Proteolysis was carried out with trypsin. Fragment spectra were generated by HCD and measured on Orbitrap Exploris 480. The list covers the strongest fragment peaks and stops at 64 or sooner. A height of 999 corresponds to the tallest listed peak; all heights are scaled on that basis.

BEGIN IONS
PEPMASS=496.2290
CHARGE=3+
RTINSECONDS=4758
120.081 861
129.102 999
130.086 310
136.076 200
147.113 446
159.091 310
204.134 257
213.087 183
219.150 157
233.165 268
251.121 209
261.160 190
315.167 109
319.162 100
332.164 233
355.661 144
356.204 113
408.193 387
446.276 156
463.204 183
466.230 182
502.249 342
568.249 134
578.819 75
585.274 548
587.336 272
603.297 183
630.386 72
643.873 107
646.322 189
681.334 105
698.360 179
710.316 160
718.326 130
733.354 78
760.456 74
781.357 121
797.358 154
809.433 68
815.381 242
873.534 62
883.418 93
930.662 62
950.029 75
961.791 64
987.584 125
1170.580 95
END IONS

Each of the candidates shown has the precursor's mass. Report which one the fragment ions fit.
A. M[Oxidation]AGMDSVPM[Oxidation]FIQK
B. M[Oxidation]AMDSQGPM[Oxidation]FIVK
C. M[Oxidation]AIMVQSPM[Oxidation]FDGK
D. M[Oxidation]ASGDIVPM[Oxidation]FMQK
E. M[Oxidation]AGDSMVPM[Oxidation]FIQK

Answer: C
b and y ions matched in the spectrum: 1 for A, 1 for B, 9 for C, 2 for D and 1 for E.

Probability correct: 90%
Next best: MAIM[Oxidation]VQSPM[Oxidation]FDGK (5%)
Matched peaks (top candidate): 129.102 is y1-H2O | 120.081 is imm(F) | 147.113 is y1 | 130.086 is y1-NH3 | 204.134 is y2 | 332.164 is b3 | 646.322 is y6-CH4SO | 463.204 is b4 | 466.230 is y4 | 710.316 is y6 | 797.358 is y7 | 355.661 is y6^2 | 315.167 is int(VQS) | 319.162 is y3 | 733.354 is y7-CH4SO